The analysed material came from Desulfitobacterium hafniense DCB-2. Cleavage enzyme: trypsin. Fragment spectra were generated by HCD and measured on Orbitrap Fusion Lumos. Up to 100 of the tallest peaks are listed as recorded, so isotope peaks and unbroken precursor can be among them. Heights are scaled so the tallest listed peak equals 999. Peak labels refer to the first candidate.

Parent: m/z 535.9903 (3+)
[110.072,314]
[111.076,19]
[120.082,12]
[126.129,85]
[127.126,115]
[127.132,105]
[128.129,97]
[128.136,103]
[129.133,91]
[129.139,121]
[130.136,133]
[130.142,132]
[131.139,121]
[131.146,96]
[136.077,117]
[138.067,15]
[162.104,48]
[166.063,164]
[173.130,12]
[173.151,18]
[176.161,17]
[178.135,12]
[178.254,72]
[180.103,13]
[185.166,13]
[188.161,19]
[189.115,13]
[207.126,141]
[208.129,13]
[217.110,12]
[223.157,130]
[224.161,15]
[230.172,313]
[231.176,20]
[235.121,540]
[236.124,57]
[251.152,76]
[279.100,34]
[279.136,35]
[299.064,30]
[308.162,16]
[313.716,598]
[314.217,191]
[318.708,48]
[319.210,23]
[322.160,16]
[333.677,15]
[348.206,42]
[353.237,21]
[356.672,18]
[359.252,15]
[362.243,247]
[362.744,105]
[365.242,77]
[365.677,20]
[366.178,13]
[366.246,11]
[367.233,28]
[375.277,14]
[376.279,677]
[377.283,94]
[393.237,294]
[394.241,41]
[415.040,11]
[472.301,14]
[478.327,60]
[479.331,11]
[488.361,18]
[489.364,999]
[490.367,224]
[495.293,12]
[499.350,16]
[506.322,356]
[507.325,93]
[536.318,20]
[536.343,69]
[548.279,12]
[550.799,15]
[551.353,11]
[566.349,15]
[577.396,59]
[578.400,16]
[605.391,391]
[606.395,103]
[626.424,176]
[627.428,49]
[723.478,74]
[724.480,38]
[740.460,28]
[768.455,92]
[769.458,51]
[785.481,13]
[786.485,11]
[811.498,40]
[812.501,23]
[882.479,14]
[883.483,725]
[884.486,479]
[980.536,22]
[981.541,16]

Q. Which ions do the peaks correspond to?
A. 110.072 is immonium H, 111.076 is immonium H isotope, 126.129 is reporter, 127.126 is reporter, 127.132 is reporter, 128.129 is reporter, 128.136 is reporter, 129.133 is reporter, 129.139 is reporter, 130.136 is reporter, 130.142 is reporter, 131.139 is reporter, 131.146 is reporter, 136.077 is immonium Y, 207.126 is PH-CO internal, 208.129 is PH-CO internal isotope, 223.157 is HI-CO internal, 224.161 is HI-CO internal isotope, 230.172 is cleaved tag, 231.176 is cleaved tag isotope, 235.121 is PH internal, 236.124 is PH internal isotope, 251.152 is HI internal, 279.100 is YD internal, 313.716 is y3++, 314.217 is y3++ isotope, 348.206 is PHI internal, 359.252 is y1-NH3, 362.243 is y4++, 362.744 is y4++ isotope, 365.242 is a1, 366.246 is a1 isotope, 376.279 is y1, 377.283 is y1 isotope, 393.237 is b1, 394.241 is b1 isotope, 478.327 is a2, 479.331 is a2 isotope, 489.364 is y2, 490.367 is y2 isotope, 506.322 is b2, 507.325 is b2 isotope, 577.396 is a3, 578.400 is a3 isotope, 605.391 is b3, 606.395 is b3 isotope, 626.424 is y3, 627.428 is y3 isotope, 723.478 is y4, 724.480 is y4 isotope, 740.460 is a4, 768.455 is b4, 769.458 is b4 isotope, 883.483 is b5, 884.486 is b5 isotope, 980.536 is b6, 981.541 is b6 isotope

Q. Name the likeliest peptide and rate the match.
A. [+229.1629]-YLVYDPHIK[+229.1629] - firm, 99%

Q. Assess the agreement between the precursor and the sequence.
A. Theory gives m/z 535.9850; the error is then +9.9 ppm.

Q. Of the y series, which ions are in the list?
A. y1, y2, y3 and y4.